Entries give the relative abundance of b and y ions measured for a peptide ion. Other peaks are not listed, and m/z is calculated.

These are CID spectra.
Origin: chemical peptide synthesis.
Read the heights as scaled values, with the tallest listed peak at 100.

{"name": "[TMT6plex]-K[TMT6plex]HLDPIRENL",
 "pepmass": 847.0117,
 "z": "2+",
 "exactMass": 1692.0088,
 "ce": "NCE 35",
 "mz": [587.428, 659.922, 724.487, 741.425, 781.464, 837.571, 856.452, 952.598, 1106.595],
 "I": [5, 3, 9, 100, 8, 4, 1, 99, 3],
 "annotation": ["b1", "b7++", "b2", "y6", "b9++", "b3", "y7", "b4", "y9"]}

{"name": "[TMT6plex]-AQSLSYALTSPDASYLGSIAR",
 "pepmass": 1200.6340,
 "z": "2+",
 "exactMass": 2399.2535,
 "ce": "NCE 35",
 "mz": [359.240, 429.266, 503.294, 516.298, 616.378, 629.382, 716.414, 779.441, 866.473, 879.477, 937.510, 942.989, 950.514, 1052.537, 1063.599, 1149.590, 1164.646, 1236.622, 1251.678, 1337.670, 1348.731, 1450.754, 1463.758, 1521.791, 1534.795, 1621.827, 1684.854, 1771.886, 1884.970, 1897.974, 1954.996, 1972.002],
 "I": [1, 10, 5, 12, 4, 13, 23, 6, 8, 21, 100, 1, 46, 5, 47, 56, 27, 41, 9, 51, 2, 24, 25, 32, 3, 1, 12, 21, 5, 2, 2, 9],
 "annotation": ["y3", "b2", "y5", "b3", "y6", "b4", "b5", "y7", "y8", "b6", "y9", "y18++", "b7", "y10", "b8", "y11", "b9", "y12", "b10", "y13", "b11", "y14", "b12", "y15", "b13", "b14", "y16", "y17", "y18", "b16", "b17", "y19"]}

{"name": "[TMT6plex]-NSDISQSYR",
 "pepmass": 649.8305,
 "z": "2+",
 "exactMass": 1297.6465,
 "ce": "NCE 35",
 "mz": [338.182, 344.213, 425.214, 431.245, 546.272, 553.273, 640.305, 659.356, 746.388, 753.389, 868.416, 874.447, 955.448, 961.479, 1124.542],
 "I": [2, 10, 4, 4, 100, 4, 47, 10, 7, 85, 3, 13, 10, 10, 7],
 "annotation": ["y2", "b1", "y3", "b2", "b3", "y4", "y5", "b4", "b5", "y6", "y7", "b6", "y8", "b7", "b8"]}

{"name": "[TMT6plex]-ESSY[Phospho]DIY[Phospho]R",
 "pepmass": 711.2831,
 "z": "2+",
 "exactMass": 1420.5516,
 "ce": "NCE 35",
 "mz": [359.213, 418.149, 446.245, 488.664, 531.233, 532.180, 533.277, 646.260, 776.307, 889.289, 891.333, 976.321, 1004.418, 1063.353, 1247.447],
 "I": [40, 24, 13, 1, 100, 22, 8, 13, 7, 7, 94, 15, 32, 33, 20],
 "annotation": ["b1", "y2", "b2", "y6++", "y3", "y7++", "b3", "y4", "b4", "y5", "b5", "y6", "b6", "y7", "b7"]}

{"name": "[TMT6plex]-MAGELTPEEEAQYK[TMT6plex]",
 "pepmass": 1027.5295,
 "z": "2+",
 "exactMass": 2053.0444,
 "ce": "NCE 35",
 "mz": [361.211, 376.276, 432.248, 489.269, 539.339, 618.312, 667.398, 731.396, 738.435, 832.444, 867.477, 996.520, 1058.539, 1125.562, 1187.582, 1222.615, 1316.624, 1323.663, 1387.661, 1436.747, 1515.720, 1565.790, 1622.811, 1678.783, 1693.848],
 "I": [9, 12, 7, 6, 15, 46, 7, 42, 29, 70, 12, 14, 7, 2, 10, 100, 15, 21, 9, 19, 7, 3, 5, 3, 9],
 "annotation": ["b1", "y1", "b2", "b3", "y2", "b4", "y3", "b5", "y4", "b6", "y5", "y6", "b8", "y7", "b9", "y8", "b10", "y9", "b11", "y10", "b12", "y11", "y12", "b13", "y13"]}

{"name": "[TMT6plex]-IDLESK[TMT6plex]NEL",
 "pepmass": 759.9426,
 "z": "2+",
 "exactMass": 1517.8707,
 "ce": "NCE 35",
 "mz": [343.254, 458.281, 531.306, 571.365, 572.853, 588.819, 629.874, 694.395, 700.408, 732.445, 787.440, 819.477, 948.520, 1061.604, 1176.631],
 "I": [12, 66, 1, 22, 19, 2, 46, 100, 31, 15, 11, 31, 25, 55, 25],
 "annotation": ["b1", "b2", "y7++", "b3", "b6++", "y8++", "b7++", "b8++", "b4", "y4", "b5", "y5", "y6", "y7", "y8"]}

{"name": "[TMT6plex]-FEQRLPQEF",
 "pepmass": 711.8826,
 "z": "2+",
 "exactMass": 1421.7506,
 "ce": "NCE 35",
 "mz": [377.239, 395.216, 395.724, 423.187, 452.266, 500.793, 506.281, 520.240, 523.767, 564.822, 629.343, 633.324, 634.340, 789.425, 790.441, 903.525, 917.484, 1000.578, 1046.526, 1128.636],
 "I": [17, 1, 27, 2, 9, 4, 62, 27, 3, 43, 100, 13, 14, 8, 27, 24, 54, 1, 22, 4],
 "annotation": ["b1", "y6++", "b4++", "y3", "b5++", "b6++", "b2", "y4", "y8++", "b7++", "b8++", "y5", "b3", "y6", "b4", "b5", "y7", "b6", "y8", "b7"]}

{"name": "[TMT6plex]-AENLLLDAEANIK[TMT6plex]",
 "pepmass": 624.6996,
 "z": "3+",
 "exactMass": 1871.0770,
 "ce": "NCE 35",
 "mz": [376.276, 430.250, 489.360, 544.293, 551.819, 603.403, 608.361, 657.377, 674.440, 770.461, 786.446, 803.482, 883.545, 998.572, 1069.609],
 "I": [100, 2, 22, 3, 2, 41, 7, 27, 20, 22, 8, 7, 24, 12, 5],
 "annotation": ["y1", "b2", "y2", "b3", "y8++", "y3", "y9++", "b4", "y4", "b5", "y12++", "y5", "b6", "b7", "b8"]}

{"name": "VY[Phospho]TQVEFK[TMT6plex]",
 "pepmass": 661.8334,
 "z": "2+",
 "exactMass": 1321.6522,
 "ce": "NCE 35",
 "mz": [343.105, 376.276, 444.153, 490.784, 523.344, 572.212, 612.299, 652.387, 671.280, 751.455, 800.323, 879.514, 947.391, 980.561],
 "I": [21, 35, 11, 3, 55, 24, 28, 100, 22, 24, 27, 11, 19, 28],
 "annotation": ["b2", "y1", "b3", "y6++", "y2", "b4", "y7++", "y3", "b5", "y4", "b6", "y5", "b7", "y6"]}

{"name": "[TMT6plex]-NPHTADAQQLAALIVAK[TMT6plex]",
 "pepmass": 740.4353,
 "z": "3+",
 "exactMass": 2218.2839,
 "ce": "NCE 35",
 "mz": [375.708, 376.276, 447.313, 532.770, 546.381, 596.799, 653.341, 659.465, 688.860, 724.378, 772.549, 780.920, 837.462, 843.586, 865.437, 886.996, 914.624, 922.515],
 "I": [1, 26, 34, 1, 39, 6, 10, 24, 23, 23, 9, 95, 100, 6, 1, 88, 4, 75],
 "annotation": ["b5++", "y1", "y2", "b8++", "y3", "b9++", "b10++", "y4", "b11++", "b12++", "y5", "b13++", "b14++", "y6", "b6", "b15++", "y7", "b16++"]}

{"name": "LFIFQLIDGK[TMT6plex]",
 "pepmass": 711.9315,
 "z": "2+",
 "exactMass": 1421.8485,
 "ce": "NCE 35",
 "mz": [261.160, 374.244, 376.276, 433.297, 451.779, 521.312, 525.313, 548.324, 581.855, 649.371, 655.390, 661.408, 762.455, 774.492, 875.539, 902.551, 990.566, 1047.587, 1049.619, 1162.703],
 "I": [9, 10, 28, 68, 3, 7, 10, 100, 12, 23, 5, 86, 54, 40, 51, 19, 35, 10, 18, 3],
 "annotation": ["b2", "b3", "y1", "y2", "y6++", "b4", "y7++", "y3", "y8++", "b5", "y9++", "y4", "b6", "y5", "b7", "y6", "b8", "b9", "y7", "y8"]}